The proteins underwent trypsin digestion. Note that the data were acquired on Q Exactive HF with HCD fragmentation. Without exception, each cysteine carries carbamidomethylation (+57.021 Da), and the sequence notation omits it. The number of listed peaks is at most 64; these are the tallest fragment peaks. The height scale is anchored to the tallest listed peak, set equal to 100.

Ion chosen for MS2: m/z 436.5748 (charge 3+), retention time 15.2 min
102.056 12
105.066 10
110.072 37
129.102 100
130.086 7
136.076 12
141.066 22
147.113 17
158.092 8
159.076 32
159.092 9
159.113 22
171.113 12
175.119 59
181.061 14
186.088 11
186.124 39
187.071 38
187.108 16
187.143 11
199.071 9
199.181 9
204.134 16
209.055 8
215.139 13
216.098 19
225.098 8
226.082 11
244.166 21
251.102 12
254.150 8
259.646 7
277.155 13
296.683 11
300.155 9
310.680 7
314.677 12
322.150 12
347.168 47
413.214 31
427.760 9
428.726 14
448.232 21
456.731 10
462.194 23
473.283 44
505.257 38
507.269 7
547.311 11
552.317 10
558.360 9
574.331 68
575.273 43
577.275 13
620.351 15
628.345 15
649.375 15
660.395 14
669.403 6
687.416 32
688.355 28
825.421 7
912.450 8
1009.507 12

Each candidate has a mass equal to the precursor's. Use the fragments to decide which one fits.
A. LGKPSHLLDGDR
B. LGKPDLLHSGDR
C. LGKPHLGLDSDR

Select A (LGKPSHLLDGDR). A count of matched b and y ions gives 14 for A, 7 for B and 6 for C.

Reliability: 99%
Assigned peaks:
175.12  y1 +R
347.17  y3 +GD
462.19  y4 +D
575.27  y5 +L
688.36  y6 +L
825.42  y7 +H
413.21  y7 2+
912.45  y8 +S
456.73  y8 2+
1009.51  y9 +P
505.26  y9 2+
171.11  b2 +LG
620.35  b6
310.68  b6 2+
158.09  y1-NH3
322.15  internal PSH
110.07  immonium H